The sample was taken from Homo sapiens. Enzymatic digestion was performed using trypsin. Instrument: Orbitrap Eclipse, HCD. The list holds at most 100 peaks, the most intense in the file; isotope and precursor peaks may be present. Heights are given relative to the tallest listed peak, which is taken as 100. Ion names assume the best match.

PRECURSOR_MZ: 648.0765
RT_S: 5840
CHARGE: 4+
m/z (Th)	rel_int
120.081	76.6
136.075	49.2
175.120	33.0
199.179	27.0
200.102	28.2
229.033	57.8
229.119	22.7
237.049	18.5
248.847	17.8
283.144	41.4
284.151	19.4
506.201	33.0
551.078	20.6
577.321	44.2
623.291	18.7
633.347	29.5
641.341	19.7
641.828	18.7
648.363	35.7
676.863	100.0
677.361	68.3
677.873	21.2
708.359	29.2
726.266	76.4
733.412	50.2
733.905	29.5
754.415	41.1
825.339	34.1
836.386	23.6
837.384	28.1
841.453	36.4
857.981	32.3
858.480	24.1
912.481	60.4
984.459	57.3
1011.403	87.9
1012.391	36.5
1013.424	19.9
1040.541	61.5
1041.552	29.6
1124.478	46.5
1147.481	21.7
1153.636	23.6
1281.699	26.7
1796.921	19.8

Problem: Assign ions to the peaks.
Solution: y12++ at 676.863 | b9 at 1011.403 | b6 at 726.266 | y12++ 13C at 677.361 | y9 at 1040.541 | y8 at 912.481 | y13++ at 733.412 | b10 at 1124.478 | y10++ at 577.321 | y6 at 754.415 | y7 at 841.453 | b7 at 825.339 | b9++ at 506.201 | y1 at 175.120 | y9 13C at 1041.552 | internal-AQ at 200.102 | y11 at 1281.699 | y10 at 1153.636 | internal-EV at 229.119 | y11++ at 641.341

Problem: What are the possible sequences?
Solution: SNHEEEVADLLAQIQASHITVER (confidence 99%)